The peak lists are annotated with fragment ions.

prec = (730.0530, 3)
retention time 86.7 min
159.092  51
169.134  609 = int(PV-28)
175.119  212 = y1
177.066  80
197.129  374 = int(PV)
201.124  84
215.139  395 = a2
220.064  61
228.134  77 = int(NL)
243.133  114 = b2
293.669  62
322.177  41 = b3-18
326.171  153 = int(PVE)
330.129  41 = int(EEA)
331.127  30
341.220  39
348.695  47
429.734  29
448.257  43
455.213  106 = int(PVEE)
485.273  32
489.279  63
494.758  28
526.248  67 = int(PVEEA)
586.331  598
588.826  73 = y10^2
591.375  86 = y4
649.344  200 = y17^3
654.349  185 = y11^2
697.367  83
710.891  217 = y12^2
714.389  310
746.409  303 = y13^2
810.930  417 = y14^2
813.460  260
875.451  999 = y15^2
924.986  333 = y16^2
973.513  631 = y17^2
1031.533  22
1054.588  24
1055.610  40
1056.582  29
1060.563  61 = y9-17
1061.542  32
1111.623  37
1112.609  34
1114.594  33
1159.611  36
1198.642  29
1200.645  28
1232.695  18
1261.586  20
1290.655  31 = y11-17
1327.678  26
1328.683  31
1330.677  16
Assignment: ELPVEEALMVNLGSDRFIR - 99%
Modifications: none
Chemical formula: C96H158N26O30S
From protein: DENN domain-containing protein 2B (Dennd2b, Q924W7)
Organism: Mus musculus
Order taken from the database: E1-L2, V10-D15, R16-I18

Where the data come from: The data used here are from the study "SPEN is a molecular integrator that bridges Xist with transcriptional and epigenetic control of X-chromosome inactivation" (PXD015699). Organism of origin: Mus musculus. Sample details: material: nuclear extract; extract: GFP-trap immunoprecipitate. The peptides come from proteins digested with trypsin. Note that the data were acquired on Q Exactive HF-X with HCD fragmentation.